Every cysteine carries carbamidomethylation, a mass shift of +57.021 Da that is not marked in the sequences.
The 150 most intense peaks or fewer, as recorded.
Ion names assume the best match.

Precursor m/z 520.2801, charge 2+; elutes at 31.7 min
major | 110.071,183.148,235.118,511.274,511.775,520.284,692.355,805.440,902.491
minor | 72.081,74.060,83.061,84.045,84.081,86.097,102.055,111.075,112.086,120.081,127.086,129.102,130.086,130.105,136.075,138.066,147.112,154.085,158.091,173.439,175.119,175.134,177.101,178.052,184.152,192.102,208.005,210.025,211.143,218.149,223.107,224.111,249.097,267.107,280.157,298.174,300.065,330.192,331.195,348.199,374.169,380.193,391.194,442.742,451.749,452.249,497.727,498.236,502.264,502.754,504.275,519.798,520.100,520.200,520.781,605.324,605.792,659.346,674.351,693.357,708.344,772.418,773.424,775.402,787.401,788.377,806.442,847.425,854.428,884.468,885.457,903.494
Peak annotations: 175.119 (y1 +R), 391.194 (y3 +SE), 504.275 (y4 +I), 605.324 (y5 +T), 692.355 (y6 +S), 805.440 (y7 +I), 902.491 (y8 +P), 451.749 (y8^2), 235.118 (b2 +HP), 348.199 (b3 +I), 158.091 (y1-NH3), 374.169 (y3-NH3), 674.351 (y6-H2O), 885.457 (y8-NH3), 442.742 (y8-H2O^2), 330.192 (b3-H2O), 847.425 (b8-H2O), 511.274 (precursor-H2O^2), 183.148 (int PI-CO), 211.143 (int PI), 298.174 (int PIS), 74.060 (T immonium), 84.045 (E-H2O immonium), 86.097 (L/I immonium), 102.055 (E immonium), 110.071 (H immonium), 112.086 (R-NH3 immonium), 111.075 (H immonium iso1), 184.152 (int PI-CO iso1), 331.195 (b3-H2O iso1), 452.249 (y8^2 iso1), 511.775 (precursor-H2O^2 iso1), 693.357 (y6 iso1), 806.442 (y7 iso1), 903.494 (y8 iso1)
Best hit: HPISTISER (confident)
Formula: C44H74N14O15
Monoisotopic mass: 1038.5458 Da
Bonds covered: 7 of 8
Protein: Phenylalanine--tRNA ligase alpha subunit (pheS, A0A9R0P1T2)
Organism: Amycolatopsis mediterranei
Stretches of unproven order: S7-E8

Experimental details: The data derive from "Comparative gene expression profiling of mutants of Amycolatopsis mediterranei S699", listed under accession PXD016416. Sample species: Amycolatopsis mediterranei S699. Proteome profiling compares wild type Amycolatopsis mediterranei S699 with the mutant DCO#34, which produces 24-desmethylrifamycin B, at 42 h and 96 h of growth to study how rifamycin and its analog are made. A strain that does not produce the analog serves as negative control. Recorded for this sample: material: cells. Proteolysis: trypsin. Acquisition was done on Q Exactive.